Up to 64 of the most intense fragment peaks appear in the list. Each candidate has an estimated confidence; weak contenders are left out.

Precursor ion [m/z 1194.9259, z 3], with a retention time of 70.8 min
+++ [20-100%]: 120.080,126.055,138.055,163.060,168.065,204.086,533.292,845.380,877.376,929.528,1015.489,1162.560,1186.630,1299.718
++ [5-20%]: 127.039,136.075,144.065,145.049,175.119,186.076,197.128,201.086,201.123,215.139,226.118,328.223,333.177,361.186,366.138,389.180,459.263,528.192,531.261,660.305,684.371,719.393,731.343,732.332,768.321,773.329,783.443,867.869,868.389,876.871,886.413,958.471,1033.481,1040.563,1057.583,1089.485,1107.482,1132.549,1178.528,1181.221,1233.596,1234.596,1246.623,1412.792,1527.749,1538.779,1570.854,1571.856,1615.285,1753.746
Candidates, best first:
1. TLIMSDESTESETEQAFLSAILEQPISVSIDAK - highly likely, 90%
PTMs: none; Elemental formula: C154H252N36O59S; Error: +0.4 ppm; Cleavages seen: 13 of 32; Stretches of unproven order: T1-L2, S5-E10, S11-L18, S19-A20, P25-I26, S27-V28, S29-I30, D31-K33
Peaks accounted for:
  333.18 y3
  533.29 y5
  719.39 y7
  929.53 y9
  1057.58 y10
  1186.63 y11
  1299.72 y12
  1412.79 y13
  1570.85 y15
  215.14 b2
  328.22 b3
  459.26 b4
  1107.48 b10
  201.12 y2-NH3
  1040.56 y10-NH3
  197.13 b2-H2O
  1089.49 b10-H2O
  120.08 F immonium
  1571.86 y15 M+1

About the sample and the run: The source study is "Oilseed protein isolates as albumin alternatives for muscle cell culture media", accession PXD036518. Sample details: organism: Glycine max; material: soybean protein isolate; extract: alkaline extraction, acid precipitation, soluble at pH 7.2, ultrafiltration 3 kDa. The peptides come from proteins digested with trypsin. Acquisition: HCD on Orbitrap Exploris 480.